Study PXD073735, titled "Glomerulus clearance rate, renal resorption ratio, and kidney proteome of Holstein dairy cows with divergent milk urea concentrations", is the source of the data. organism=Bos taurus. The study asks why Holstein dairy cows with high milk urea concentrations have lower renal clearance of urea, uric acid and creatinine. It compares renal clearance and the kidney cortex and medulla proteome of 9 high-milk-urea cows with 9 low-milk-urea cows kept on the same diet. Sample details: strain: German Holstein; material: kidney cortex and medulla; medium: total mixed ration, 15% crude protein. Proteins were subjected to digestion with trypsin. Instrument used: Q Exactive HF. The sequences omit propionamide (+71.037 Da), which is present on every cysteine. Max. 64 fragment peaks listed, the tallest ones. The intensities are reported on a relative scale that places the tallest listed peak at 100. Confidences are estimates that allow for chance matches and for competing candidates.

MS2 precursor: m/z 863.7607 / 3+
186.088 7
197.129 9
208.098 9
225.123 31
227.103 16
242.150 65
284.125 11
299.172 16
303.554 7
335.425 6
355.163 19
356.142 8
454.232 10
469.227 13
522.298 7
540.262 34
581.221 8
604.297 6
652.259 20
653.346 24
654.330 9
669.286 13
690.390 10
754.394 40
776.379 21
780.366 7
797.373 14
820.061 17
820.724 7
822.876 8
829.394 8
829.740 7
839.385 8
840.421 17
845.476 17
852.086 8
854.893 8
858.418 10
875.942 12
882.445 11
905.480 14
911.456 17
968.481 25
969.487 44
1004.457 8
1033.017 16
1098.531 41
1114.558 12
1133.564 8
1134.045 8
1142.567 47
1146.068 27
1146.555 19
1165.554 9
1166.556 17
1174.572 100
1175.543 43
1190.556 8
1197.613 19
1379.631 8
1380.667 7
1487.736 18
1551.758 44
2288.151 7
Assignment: LQGPEENAAKPEQVESQTLAM[Oxidation]FR (prob. 0.99)
Molecular formula: C110H177N31O39S
Monoisotopic mass: 2588.2541 Da
Mass error: +2.4 ppm
Cleavages seen: 16 of 22
Protein: Perilipin (PLIN3, Q3SX32)
Residues: 313-335
Order taken from the database: L1-Q2, P4-E5, P11-Q13, M21-R23
Fragment matches: y3 = 469.227 | y4 = 540.262 | y5 = 653.346 | y6 = 754.394 | y7 = 882.445 | y8 = 969.487 | y9 = 1098.531 | y10 = 1197.613 | y13 = 1551.758 | y13^2+ = 776.379 | y14^2+ = 840.421 | y15^2+ = 875.942 | y16^2+ = 911.456 | y17^2+ = 968.481 | y18^2+ = 1033.017 | y20^2+ = 1146.068 | y21^2+ = 1174.572 | b2 = 242.150 | b3 = 299.172 | b8 = 839.385 | y11-H2O^2+ = 654.330 | y21-CH4SO^2+ = 1142.567 | y21-H2O^2+ = 1165.554 | b2-NH3 = 225.123 | internal-QG = 186.088 | internal-PE = 227.103 | internal-GPE = 284.125 | internal-PEQ = 355.163 | internal-PEQV = 454.232